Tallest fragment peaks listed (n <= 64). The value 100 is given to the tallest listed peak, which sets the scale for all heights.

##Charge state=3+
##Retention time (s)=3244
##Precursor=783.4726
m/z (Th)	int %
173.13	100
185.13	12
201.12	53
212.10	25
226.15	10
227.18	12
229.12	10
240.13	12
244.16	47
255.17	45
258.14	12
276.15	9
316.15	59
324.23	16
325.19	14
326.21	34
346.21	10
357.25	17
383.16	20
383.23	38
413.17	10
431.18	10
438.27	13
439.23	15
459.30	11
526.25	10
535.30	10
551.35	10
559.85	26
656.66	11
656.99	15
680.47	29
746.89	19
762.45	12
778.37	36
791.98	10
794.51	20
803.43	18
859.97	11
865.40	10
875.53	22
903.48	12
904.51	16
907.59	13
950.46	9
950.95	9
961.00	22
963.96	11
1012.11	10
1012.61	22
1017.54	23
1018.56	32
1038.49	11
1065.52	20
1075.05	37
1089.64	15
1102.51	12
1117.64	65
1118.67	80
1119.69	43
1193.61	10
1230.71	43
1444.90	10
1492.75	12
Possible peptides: {"(fo)-LLAGVTIAHGGVLPNINPILLPK": 0.85, "something else": 0.15}
PTMs: formylation on the N-terminus | Chemical formula: C110H186N28O28 | Precursor mass error: -1.3 ppm | Cleavages seen: 12 of 22
Fragment assignments:
m/z 226.15: y2-H2O
m/z 227.18: a2
m/z 240.13: int GVT-H2O
m/z 244.16: y2
m/z 255.17: b2
m/z 258.14: int GVT
m/z 324.23: int PIL
m/z 325.19: int LPN
m/z 326.21: b3
m/z 357.25: y3
m/z 383.23: b4
m/z 438.27: int LPNI
m/z 439.23: int PNIN
m/z 559.85: y10^2
m/z 680.47: y6
m/z 794.51: y7
m/z 904.51: b9
m/z 907.59: y8
m/z 1012.11: y20^2
m/z 1012.61: y20^2 M+1
m/z 1018.56: b11
m/z 1089.64: a12
m/z 1117.64: b12
m/z 1230.71: b13
m/z 1444.90: y14

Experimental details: organism=Nicotiana benthamiana. Sample conditions: material: leaf. The proteins had been digested by trypsin. Instrument used: Q Exactive. Fragmentation used: HCD.